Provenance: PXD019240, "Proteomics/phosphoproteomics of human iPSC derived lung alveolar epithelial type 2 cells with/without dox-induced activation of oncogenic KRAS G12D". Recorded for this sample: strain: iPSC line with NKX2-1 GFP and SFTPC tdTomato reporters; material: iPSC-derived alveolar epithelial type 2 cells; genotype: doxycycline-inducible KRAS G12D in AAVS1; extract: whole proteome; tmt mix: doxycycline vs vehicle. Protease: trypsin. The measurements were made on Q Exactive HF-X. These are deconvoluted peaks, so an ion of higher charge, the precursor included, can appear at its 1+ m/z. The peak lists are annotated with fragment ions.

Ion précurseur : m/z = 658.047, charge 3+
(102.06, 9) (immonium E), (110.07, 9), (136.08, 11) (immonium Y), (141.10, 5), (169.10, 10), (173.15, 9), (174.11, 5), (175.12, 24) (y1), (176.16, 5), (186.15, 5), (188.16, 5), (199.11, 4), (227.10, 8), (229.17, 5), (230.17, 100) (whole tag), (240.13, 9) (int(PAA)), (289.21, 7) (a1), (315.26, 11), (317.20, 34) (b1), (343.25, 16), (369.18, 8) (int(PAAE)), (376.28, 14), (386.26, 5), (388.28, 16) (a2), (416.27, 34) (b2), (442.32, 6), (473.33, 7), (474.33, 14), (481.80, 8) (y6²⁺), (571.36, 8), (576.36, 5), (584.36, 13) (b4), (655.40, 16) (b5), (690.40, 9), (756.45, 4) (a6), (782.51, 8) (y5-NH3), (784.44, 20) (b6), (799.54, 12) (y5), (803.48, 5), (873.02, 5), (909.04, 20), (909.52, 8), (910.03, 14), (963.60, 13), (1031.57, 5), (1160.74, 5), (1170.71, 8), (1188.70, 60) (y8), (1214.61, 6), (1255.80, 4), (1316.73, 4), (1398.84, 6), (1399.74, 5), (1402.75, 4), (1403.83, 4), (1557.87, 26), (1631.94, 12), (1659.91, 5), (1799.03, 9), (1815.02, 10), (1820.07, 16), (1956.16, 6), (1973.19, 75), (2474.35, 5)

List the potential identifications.
(+229.16)-SVPAAEPEYPK(+229.16)GIR, very high